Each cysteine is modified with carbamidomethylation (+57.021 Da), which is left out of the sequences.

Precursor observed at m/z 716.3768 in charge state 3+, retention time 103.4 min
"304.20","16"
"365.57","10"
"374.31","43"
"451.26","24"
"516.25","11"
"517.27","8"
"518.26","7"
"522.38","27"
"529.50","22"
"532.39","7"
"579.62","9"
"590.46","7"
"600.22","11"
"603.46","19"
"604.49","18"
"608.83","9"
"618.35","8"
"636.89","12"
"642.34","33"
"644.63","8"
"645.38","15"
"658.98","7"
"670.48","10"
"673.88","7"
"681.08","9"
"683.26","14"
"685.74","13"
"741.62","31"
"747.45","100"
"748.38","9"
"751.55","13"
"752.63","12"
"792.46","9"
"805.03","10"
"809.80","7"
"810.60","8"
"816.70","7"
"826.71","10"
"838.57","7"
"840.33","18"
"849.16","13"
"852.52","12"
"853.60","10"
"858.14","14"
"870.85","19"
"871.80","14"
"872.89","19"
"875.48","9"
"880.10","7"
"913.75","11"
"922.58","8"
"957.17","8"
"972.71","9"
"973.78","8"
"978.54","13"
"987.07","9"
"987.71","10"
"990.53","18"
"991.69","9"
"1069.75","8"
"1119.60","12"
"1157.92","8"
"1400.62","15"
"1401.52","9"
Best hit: KTSLVIVESAEDQPQAFER
Match confidence: probable, 90%
Other candidates: -
PTMs: none
Molecular formula: C93H151N25O33
Mass error: +8.4 ppm
Matched intensity: 48%
Bonds covered: 11 of 18
Protein match: Ankyrin 2 (ANK2, A0AAA9T728)
Location: 3886-3904
Precursor neutral mass: 2146.109 Da
Order not fixed by the main ion series: K1-V5, E8-A10, P14-Q15
Fragment ions: y2 at 304.20; y6 2+ at 374.31; y3 at 451.26; y4 at 522.38; b5 at 529.50; b11 2+ at 579.62; b12 2+ at 636.89; b6 at 642.34; b7 at 741.62; y6 at 747.45; y6 iso1 at 748.38; y14 2+ at 809.80; b16 2+ at 849.16; b8-H2O at 852.52; y7 at 875.48; b17-H2O 2+ at 913.75; b17 2+ at 922.58; b18 2+ at 987.07; y8 at 990.53; y8 iso1 at 991.69; y9 at 1119.60

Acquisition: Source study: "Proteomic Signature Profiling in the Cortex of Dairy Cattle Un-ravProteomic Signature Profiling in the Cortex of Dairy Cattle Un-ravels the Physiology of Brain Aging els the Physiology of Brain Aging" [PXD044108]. Sample organism: Bos taurus. Sample conditions: material: brain cortex; health: healthy; treatment: aged (16-24 years). The digest was prepared with trypsin. Fragment spectra were generated by CID and measured on LTQ Orbitrap. Expect fragment mass errors of up to 0.5 m/z.